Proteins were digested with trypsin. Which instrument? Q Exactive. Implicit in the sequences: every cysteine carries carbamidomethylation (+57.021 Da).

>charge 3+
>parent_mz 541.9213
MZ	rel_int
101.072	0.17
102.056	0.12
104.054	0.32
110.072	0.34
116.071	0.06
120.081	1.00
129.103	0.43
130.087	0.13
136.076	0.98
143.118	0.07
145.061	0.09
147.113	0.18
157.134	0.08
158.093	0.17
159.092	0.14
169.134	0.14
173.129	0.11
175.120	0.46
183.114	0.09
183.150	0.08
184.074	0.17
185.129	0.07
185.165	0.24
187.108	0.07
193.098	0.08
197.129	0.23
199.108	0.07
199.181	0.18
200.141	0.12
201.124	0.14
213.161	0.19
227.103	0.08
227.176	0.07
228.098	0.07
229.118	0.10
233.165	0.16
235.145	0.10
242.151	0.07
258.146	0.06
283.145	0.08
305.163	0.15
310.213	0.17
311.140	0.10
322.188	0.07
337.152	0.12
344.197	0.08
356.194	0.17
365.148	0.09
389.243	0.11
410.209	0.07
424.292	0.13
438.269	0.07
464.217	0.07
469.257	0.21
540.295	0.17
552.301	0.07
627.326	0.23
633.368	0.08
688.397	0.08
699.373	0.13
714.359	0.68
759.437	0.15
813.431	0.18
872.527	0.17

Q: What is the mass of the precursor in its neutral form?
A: From (m/z − 1.00728) × 3 we get 1622.742 Da.

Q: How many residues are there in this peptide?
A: Residue count: 15.

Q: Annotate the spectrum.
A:
175.120: y1
322.188: y2
469.257: y3
540.295: y4
627.326: y5
714.359: y6
813.431: y7
145.061: b2
365.148: b4
464.217: b5
158.093: y1-NH3
305.163: y2-NH3
184.074: b3-H2O
337.152: a4
187.108: internal VS
201.124: internal VE-CO
229.118: internal VE
102.056: Imm-E
104.054: Imm-M
120.081: Imm-F
136.076: Imm-Y

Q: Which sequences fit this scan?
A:
1) SGGYVESMVSSAFFR | near certain, 99%

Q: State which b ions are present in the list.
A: b2, b4 and b5.

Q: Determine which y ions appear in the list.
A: y1, y2, y3, y4, y5, y6 and y7.